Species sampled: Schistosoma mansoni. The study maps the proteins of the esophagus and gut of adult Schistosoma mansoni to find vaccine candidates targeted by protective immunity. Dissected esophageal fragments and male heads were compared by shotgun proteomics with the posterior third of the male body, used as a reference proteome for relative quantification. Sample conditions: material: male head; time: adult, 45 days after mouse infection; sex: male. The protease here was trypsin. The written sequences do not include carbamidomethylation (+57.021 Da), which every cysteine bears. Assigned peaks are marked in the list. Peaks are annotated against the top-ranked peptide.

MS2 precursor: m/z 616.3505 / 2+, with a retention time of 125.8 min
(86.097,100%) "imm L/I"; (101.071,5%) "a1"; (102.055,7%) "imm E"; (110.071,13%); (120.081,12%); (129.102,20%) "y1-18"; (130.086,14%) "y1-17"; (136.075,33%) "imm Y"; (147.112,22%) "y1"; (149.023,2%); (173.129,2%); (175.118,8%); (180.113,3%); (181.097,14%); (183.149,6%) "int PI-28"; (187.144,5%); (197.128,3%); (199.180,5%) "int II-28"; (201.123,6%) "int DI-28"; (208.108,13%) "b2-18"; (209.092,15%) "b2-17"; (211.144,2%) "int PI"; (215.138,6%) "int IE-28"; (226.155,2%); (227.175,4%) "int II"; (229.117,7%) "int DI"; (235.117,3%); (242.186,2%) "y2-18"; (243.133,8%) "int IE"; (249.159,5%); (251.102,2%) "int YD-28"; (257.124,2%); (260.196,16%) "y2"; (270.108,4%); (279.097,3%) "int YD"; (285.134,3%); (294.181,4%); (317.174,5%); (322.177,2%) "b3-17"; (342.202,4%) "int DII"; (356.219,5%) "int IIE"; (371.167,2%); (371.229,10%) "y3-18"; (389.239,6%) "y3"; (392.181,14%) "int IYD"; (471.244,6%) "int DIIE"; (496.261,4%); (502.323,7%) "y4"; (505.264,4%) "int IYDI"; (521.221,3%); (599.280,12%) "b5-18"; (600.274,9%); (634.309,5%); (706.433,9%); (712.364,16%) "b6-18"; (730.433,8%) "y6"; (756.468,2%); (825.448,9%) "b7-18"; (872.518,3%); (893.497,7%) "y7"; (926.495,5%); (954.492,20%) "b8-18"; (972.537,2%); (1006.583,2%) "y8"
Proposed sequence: QPIYDIIEIK
Confidence: very high
Modifications: none
Monoisotopic mass: 1230.6860 Da
Cleavages seen: 7 of 9
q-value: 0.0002
Protein match: Inosine-5'-monophosphate dehydrogenase (G4V9I5)
Protein positions: 120-129
Neutral mass: 1230.686 Da
Residues whose order the peaks leave open: Q1-P2, D5-I6